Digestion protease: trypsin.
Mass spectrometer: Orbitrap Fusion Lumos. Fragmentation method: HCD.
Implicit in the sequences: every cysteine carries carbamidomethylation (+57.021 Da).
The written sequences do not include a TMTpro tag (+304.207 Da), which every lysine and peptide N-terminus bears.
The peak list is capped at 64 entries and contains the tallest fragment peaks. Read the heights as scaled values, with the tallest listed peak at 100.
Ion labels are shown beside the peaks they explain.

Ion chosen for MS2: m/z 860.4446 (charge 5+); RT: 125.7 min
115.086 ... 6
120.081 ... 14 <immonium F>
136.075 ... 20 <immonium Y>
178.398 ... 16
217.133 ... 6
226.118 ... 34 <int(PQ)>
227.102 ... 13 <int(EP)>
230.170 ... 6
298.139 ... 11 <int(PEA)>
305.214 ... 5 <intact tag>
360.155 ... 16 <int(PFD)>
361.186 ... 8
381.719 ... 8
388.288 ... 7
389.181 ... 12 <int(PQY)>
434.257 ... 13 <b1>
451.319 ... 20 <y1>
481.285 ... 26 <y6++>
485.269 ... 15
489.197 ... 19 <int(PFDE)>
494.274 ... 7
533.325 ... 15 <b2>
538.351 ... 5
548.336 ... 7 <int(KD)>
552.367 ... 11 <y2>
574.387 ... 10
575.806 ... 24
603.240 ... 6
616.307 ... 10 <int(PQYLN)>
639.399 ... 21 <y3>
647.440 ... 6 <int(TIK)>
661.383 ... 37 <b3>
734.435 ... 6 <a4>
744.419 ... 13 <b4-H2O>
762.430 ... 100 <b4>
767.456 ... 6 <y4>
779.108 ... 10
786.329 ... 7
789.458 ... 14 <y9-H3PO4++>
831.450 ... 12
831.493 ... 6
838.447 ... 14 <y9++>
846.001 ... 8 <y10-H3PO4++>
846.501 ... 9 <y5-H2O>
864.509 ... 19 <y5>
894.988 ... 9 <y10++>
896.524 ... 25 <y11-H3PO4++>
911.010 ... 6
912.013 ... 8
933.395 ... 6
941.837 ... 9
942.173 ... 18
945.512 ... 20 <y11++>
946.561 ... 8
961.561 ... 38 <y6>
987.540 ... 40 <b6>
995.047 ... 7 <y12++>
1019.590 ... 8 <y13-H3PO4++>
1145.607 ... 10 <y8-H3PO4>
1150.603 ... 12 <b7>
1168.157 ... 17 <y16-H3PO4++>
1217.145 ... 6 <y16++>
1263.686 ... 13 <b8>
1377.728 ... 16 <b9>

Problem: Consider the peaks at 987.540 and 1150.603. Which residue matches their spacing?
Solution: It works out to 163.063, which fits tyrosine (Y) (residue mass 163.063).

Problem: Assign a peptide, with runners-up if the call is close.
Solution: EVQTPQYLNPFDEPEAFVTIKDS(ph)PPQSTK 0.99

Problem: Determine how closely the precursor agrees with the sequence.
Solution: A theoretical m/z of 860.4476 puts the error at -3.5 ppm.

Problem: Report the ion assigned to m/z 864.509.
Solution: Identity of m/z 864.509: y5 - the last 5 residues (PQSTK), charge 1+.

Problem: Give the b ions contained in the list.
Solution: b1, b2, b3, b4, b6, b7, b8 and b9.